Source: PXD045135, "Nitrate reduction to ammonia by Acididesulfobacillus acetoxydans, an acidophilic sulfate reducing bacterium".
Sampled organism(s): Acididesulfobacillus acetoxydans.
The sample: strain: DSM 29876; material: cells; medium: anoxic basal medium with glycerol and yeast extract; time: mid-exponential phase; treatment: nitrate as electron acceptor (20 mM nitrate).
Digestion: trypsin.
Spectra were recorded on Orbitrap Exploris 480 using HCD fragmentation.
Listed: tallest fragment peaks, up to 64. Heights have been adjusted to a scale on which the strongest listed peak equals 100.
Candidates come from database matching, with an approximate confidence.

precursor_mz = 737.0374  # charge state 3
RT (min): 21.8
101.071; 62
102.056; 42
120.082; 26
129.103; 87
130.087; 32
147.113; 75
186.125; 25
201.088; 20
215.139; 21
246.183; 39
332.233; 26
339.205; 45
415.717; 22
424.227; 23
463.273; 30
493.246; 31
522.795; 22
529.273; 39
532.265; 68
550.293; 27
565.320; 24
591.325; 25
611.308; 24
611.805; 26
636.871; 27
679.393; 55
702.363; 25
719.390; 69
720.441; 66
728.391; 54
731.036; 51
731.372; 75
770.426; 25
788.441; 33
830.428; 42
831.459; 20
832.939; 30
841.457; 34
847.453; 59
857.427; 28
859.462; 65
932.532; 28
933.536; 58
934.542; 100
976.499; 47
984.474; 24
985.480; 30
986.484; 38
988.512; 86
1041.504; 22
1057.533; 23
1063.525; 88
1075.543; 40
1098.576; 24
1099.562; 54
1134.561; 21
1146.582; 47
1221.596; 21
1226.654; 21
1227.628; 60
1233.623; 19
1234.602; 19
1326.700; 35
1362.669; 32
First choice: ELLREFAESASEQQQMGKK
Certainty: 99%
Not ruled out: -
Modifications: none
Formula: C93H153N27O33S
Precursor error: +2.7 ppm
Cleavages seen: 12 of 18
Protein match: Chaperone protein DnaJ (dnaJ, A0A8S0X2P3)
Location: 342-360
Protein's organism: Acididesulfobacillus acetoxydans
Order not shown by the fragments: E1-F6, G17-K18
Peak assignments: 1063.525 (y_9) | 129.103 (y_1-18) | 988.512 (b_8) | 147.113 (y_1) | 731.372 (p-17^3+) | 719.390 (y_6) | 532.265 (y_9^2+) | 859.462 (b_7) | 101.071 (Q immonium) | 847.453 (y_7) | 731.036 (p-18^3+) | 1146.582 (b_10) | 976.499 (y_8) | 830.428 (y_7-17) | 102.056 (a_1) | 1075.543 (b_9) | 529.273 (b_9-18^2+) | 841.457 (b_7-18) | 788.441 (b_6) | 1362.669 (b_12) | 130.087 (y_1-17) | 463.273 (y_4) | 611.805 (y_11^2+ 13C) | 120.082 (F immonium) | 332.233 (y_3) | 186.125 (GK internal) | 591.325 (y_5) | 770.426 (b_6-18) | 702.363 (y_6-17) | 611.308 (y_11^2+) | 424.227 (y_7^2+) | 1057.533 (b_9-18) | 415.717 (y_7-17^2+) | 215.139 (a_2) | 1134.561 (y_10) | 1221.596 (y_11) | 201.088 (AE internal) | 1233.623 (b_11)